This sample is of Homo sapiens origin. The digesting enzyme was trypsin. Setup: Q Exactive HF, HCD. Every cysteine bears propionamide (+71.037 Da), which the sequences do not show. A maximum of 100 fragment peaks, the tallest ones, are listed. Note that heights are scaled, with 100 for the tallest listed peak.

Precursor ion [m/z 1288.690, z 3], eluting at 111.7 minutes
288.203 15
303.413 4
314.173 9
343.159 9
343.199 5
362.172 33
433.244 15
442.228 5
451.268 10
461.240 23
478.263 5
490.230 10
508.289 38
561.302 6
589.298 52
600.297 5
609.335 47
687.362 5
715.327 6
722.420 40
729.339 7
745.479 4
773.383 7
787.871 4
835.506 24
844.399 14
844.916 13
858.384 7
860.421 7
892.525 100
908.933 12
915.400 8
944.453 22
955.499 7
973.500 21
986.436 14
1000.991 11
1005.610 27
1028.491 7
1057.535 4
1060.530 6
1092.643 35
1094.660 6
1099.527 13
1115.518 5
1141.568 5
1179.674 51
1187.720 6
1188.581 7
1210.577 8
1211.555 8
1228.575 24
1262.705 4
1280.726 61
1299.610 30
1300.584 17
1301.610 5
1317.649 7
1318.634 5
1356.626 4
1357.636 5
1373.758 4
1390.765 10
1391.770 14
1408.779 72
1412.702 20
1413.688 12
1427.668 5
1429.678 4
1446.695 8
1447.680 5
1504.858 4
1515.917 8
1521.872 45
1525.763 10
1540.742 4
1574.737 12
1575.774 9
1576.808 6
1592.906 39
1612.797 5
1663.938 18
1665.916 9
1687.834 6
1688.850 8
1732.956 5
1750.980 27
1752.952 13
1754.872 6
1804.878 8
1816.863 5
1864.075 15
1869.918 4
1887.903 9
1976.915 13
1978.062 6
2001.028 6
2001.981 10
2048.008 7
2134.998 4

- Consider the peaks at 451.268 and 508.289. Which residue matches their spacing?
  Delta = 57.021; match: glycine (G) (residue mass 57.021).

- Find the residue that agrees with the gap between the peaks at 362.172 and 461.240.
  The spacing of 99.068 matches valine (V), whose residue mass is 99.068.

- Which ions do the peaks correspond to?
  - y2, 288.203
- int(VDV), 314.173
- int(DVQ), 343.159
- int(IQT), 343.199
- b3, 362.172
- a4, 433.244
- int(VDVQ), 442.228
- y3, 451.268
- b4, 461.240
- y4, 508.289
- a5, 561.302
- b5, 589.298
- int(PSSLSQ), 600.297
- y5, 609.335
- y6, 722.420
- b7, 773.383
- y7, 835.506
- b8, 860.421
- y8, 892.525
- b9-H2O, 955.499
- b9, 973.500
- y9, 1005.610
- b10, 1060.530
- y10, 1092.643
- y11, 1179.674
- b11, 1188.581
- y12-H2O, 1262.705
- y12, 1280.726
- b12-H2O, 1299.610
- b12, 1317.649
- y13-H2O, 1390.765
- y13-NH3, 1391.770
- y13, 1408.779
- y14, 1521.872
- b14, 1574.737
- y15, 1592.906
- y16, 1663.938
- b15, 1687.834
- b15 iso1, 1688.850
- y17-H2O, 1732.956
- y17, 1750.980
- b16, 1816.863
- y18, 1864.075
- b17, 1887.903

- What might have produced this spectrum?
  1. FVDVQPSSLSQEEQLEAILSAAIQTSSLGLLTGYIR | 99%

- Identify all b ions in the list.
  b3, b4, b5, b7, b8, b9, b10, b11, b12, b14, b15, b16 and b17.